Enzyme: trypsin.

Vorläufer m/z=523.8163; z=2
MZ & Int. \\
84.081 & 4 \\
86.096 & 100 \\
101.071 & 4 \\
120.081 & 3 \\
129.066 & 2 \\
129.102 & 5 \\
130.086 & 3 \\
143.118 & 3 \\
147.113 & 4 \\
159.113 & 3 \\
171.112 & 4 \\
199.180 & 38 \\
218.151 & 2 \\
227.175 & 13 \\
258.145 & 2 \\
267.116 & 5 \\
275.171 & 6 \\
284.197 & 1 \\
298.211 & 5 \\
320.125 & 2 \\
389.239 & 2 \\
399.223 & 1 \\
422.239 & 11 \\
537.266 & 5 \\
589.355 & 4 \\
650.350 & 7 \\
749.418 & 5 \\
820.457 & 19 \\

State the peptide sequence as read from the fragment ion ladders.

The precursor, m/z 523.8163 with charge state 2+, has neutral mass 1045.618 Da.

The y ions, taken from the C-terminus, build up from water plus a proton (19.018):
y1 147.113: +128.095 = K
y2 218.151: +71.038 = A
y3 275.171: +57.020 = G
y4 422.239: +147.068 = F
y5 537.266: +115.027 = D
y6 650.350: +113.084 = L/I
y7 749.418: +99.068 = V
y8 820.457: +71.039 = A
Step from the last y ion to MH+: 226.17 = a mass that would fit L/I + L/I

b ions in order from the N-terminus, measured from a proton (1.007):
b2 227.175: +226.168 = a mass that would fit L/I + L/I
b3 298.211: +71.036 = A

These singly charged ions give only part of the sequence: <226.168>AVLDFGAK. Each L may be isoleucine.

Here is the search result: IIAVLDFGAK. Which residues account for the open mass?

226.168 Da is II, whose residues add up to 226.168.
Whole peptide: calculated 1045.617 Da, measured 1045.618.

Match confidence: firm
Marked peaks: 84.081 -> K-NH3 immonium | 86.096 -> L/I immonium | 101.071 -> internal GA-CO | 120.081 -> F immonium | 129.066 -> internal GA | 129.102 -> y1-H2O | 130.086 -> y1-NH3 | 143.118 -> internal AV-CO | 147.113 -> y1 | 171.112 -> internal AV | 199.180 -> a2 | 218.151 -> y2 | 227.175 -> b2 | 258.145 -> y3-NH3 | 275.171 -> y3 | 284.197 -> internal IAV | 298.211 -> b3 | 320.125 -> internal DFG | 399.223 -> internal AVLD | 422.239 -> y4 | 537.266 -> y5 | 650.350 -> y6 | 749.418 -> y7 | 820.457 -> y8